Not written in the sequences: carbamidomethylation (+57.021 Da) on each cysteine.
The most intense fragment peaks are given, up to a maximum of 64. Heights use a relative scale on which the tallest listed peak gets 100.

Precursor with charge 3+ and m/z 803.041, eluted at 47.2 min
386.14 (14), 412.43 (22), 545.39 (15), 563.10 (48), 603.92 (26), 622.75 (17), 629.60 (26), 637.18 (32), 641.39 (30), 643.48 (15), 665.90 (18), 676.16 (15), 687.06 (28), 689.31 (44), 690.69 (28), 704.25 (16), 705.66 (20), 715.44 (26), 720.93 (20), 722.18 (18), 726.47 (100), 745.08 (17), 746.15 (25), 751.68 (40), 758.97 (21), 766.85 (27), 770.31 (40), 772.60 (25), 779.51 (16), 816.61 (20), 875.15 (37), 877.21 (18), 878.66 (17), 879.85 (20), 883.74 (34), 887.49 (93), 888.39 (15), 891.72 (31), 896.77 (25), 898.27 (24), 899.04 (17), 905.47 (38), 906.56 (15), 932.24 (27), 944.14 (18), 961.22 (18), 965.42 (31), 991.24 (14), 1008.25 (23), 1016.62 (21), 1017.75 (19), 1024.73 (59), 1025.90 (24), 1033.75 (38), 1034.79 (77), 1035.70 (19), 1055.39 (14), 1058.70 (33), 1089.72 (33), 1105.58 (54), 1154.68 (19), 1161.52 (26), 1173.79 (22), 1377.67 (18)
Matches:
* VLQHYQ(deam)ECDKAEESGSGNVQK (prob. 0.80)
* VLQHYQECDKAEESGSGNVQK picked at isotope +1 (prob. 0.05)
Deamidation and a 13C precursor both add about 1 Da.
Measured neutral mass: 2406.101 Da
Annotated peaks, taking the likeliest candidate: 1105.58 (y11), 689.31 (y7), 751.68 (b12^2+), 770.31 (b6 or y20^3+), 905.47 (y9), 1033.75 (y18^2+), 883.74 (y16^2+), 965.42 (y17^2+), 641.39 (b5), 932.24 (b16^2+), 816.61 (b13^2+), 1154.68 (y20^2+), 906.56 (y9 13C), 545.39 (y5)

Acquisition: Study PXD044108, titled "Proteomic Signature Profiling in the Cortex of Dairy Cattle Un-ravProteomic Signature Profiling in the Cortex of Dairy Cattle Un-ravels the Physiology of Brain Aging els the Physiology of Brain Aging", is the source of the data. This one is from Bos taurus. The sample: material: brain cortex; health: healthy; treatment: aged (16-24 years). Enzyme used for proteolysis: trypsin. Mass spectrometer LTQ Orbitrap, fragmentation CID. Fragment masses are of low resolution, good to about 0.5 m/z.